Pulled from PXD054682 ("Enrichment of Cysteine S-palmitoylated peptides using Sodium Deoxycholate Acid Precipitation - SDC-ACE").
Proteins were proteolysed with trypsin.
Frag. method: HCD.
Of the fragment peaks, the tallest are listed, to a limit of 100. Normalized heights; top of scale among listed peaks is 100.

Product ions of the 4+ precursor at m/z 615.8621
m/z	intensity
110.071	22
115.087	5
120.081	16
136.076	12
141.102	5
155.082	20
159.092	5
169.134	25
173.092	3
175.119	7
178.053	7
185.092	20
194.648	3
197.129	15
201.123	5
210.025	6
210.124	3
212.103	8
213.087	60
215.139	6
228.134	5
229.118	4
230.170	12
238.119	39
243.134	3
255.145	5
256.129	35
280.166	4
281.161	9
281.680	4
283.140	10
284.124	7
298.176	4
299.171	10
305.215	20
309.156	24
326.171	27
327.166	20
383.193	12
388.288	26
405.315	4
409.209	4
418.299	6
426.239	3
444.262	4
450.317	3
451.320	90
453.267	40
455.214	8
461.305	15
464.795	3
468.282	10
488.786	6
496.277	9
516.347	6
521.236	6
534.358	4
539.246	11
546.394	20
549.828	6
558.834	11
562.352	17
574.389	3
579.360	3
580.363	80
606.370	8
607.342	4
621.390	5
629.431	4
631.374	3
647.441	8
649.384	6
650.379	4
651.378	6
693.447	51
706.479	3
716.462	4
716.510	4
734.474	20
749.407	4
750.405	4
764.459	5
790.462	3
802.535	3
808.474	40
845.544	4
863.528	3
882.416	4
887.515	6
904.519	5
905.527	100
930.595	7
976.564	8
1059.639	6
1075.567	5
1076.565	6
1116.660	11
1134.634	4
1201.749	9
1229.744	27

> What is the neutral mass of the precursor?
2459.419 Da, the result of (m/z minus 1.00728) times 4.

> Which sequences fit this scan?
LK[TMTpro]TSPVEGLPGTAPDLEK[TMTpro]
Confidence: confident
Next best: n/a

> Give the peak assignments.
[(451.320, "y1"), (580.363, "y2"), (693.447, "y3"), (808.474, "y4"), (905.527, "y5"), (453.267, "y5^2"), (976.564, "y6"), (488.786, "y6^2"), (1134.634, "y8"), (546.394, "b2"), (647.441, "b3"), (734.474, "b4"), (930.595, "b6"), (1059.639, "b7"), (1116.660, "b8"), (558.834, "b8^2"), (1229.744, "b9"), (562.352, "y2-H2O"), (281.680, "y2-H2O^2"), (790.462, "y4-H2O"), (887.515, "y5-H2O"), (444.262, "y5-H2O^2"), (607.342, "y9-H2O^2"), (629.431, "b3-H2O"), (716.462, "b4-H2O"), (549.828, "b8-H2O^2"), (606.370, "b9-H2O^2"), (706.479, "a4"), (1201.749, "a9"), (155.082, "internal-PG"), (169.134, "internal-PV-CO"), (173.092, "internal-TA"), (185.092, "internal-SP"), (197.129, "internal-PV"), (201.123, "internal-VE-CO"), (213.087, "internal-PD"), (215.139, "internal-LE-CO"), (229.118, "internal-VE"), (238.119, "internal-PGT-H2O"), (243.134, "internal-LE"), (256.129, "internal-PGT"), (284.124, "internal-APD"), (326.171, "internal-PVE"), (327.166, "internal-PGTA"), (383.193, "internal-PVEG"), (455.214, "internal-PDLE"), (496.277, "internal-PVEGL"), (516.347, "internal-K[TMTpro]T-H2O"), (534.358, "internal-K[TMTpro]T"), (539.246, "internal-PGTAPD"), (621.390, "internal-K[TMTpro]TS"), (305.215, "intact tag")]

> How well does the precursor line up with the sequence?
Compared with the calculated m/z (615.8606), the error amounts to +2.5 ppm.

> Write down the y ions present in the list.
y1, y2, y3, y4, y5, y6 and y8.

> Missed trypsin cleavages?
1 in total, after K2.